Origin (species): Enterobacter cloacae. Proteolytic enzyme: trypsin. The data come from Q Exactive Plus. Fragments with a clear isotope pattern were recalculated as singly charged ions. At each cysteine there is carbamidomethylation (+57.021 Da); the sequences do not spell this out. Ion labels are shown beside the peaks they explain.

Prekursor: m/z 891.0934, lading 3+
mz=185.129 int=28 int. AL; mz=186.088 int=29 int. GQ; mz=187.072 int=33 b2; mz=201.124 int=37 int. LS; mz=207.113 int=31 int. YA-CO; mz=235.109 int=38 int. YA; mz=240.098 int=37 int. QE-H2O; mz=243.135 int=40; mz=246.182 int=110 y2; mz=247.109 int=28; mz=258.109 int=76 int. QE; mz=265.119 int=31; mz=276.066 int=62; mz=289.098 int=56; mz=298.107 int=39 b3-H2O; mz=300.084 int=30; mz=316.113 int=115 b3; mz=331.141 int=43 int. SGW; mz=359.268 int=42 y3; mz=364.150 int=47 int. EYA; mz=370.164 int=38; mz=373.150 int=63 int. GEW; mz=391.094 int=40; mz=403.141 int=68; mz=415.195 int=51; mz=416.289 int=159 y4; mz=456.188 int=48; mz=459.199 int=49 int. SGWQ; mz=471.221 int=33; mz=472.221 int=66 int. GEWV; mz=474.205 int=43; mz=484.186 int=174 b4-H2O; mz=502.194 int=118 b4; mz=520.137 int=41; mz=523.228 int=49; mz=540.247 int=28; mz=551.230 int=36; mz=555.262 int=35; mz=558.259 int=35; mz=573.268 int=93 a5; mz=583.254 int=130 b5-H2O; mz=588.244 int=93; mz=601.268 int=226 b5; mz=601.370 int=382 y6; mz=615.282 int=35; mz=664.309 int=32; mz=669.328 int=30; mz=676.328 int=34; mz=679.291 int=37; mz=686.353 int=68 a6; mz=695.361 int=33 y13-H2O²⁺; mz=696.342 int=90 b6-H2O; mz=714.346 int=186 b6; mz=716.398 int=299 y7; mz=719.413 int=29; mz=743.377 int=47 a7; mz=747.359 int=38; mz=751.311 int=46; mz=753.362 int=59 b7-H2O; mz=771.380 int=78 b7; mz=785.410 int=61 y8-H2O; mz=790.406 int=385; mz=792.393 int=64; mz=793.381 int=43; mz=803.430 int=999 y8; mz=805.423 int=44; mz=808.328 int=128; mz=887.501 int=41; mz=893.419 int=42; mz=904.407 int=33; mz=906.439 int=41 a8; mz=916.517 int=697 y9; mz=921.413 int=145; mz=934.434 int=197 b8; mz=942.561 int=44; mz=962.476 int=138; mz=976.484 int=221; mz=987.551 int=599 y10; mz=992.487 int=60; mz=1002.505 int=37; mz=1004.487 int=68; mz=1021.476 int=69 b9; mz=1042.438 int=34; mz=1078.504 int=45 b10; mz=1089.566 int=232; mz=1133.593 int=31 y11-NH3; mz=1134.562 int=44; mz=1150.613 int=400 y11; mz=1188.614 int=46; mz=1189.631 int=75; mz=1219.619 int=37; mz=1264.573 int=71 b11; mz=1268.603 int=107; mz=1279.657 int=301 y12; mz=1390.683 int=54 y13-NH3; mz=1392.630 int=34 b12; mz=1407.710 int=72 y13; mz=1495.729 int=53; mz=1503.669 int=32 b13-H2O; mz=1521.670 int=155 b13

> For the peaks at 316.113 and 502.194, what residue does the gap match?
Delta = 186.081; match: tryptophan (W) (residue mass 186.079).

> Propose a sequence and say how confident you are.
EGEWVLGYSGWQEYALSDGQGLVK [99%]

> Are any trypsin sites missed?
Zero.